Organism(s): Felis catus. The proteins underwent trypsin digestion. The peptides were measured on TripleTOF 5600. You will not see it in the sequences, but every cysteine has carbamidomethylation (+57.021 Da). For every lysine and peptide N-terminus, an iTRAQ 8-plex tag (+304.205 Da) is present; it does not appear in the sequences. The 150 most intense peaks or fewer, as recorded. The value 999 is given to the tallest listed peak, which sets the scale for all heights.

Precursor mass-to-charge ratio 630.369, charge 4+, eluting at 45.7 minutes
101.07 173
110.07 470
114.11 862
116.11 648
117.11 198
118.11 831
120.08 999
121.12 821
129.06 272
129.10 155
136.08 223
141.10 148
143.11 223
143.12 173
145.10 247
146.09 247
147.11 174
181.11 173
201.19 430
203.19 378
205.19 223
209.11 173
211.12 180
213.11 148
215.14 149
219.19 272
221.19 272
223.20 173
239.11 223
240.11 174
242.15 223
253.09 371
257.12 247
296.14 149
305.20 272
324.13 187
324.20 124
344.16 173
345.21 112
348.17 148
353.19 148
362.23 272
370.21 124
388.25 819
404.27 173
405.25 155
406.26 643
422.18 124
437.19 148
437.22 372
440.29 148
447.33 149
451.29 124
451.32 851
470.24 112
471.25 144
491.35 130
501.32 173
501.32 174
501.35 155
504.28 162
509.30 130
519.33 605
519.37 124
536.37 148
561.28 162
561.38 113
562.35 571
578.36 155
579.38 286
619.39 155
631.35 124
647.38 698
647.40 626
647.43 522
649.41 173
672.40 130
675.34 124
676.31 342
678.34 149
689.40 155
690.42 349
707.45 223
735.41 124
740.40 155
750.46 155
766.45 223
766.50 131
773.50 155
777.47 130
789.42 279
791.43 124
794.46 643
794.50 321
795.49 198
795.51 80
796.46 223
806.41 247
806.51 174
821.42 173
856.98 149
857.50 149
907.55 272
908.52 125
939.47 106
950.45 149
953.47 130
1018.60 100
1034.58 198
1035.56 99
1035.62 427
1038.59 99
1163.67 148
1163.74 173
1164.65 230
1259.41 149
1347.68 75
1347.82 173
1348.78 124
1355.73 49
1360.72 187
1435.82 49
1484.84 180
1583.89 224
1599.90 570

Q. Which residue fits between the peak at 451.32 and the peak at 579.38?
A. Between the peaks lies a gap of 128.06, matching glutamine (Q), for which the residue mass is 128.06.

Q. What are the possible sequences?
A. TLQFIQQLAHDLVQQK [near certain]

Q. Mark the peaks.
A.
114.11: tag reporter
451.32: y1
118.11: tag reporter
121.12: tag reporter
116.11: tag reporter
406.26: b1
794.46: b4
647.40: b3
519.33: b2
562.35: y2-NH3
1599.90: b11
110.07: Imm-H
1035.62: b6
437.22: int LAHD
690.42: y3-NH3
579.38: y2
907.55: b5
117.11: tag reporter
1034.58: b15^2
324.13: int AHD
1484.84: b10
806.51: y4
101.07: Imm-Q
1347.82: b9
856.98: b12^2
1163.67: b7
491.35: a2
509.30: y6-NH3^2
370.21: int IQQ
791.43: b11-H2O^2
1018.60: b6-NH3

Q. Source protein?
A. Zinc finger ZZ-type and EF-hand domain containing 1 (ZZEF1, A0ABI7XF61), residues 736 to 751.

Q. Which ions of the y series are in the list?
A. y1, y2 and y4.

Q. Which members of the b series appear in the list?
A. b1, b2, b3, b4, b5, b6, b7, b9, b10, b11, b12 and b15.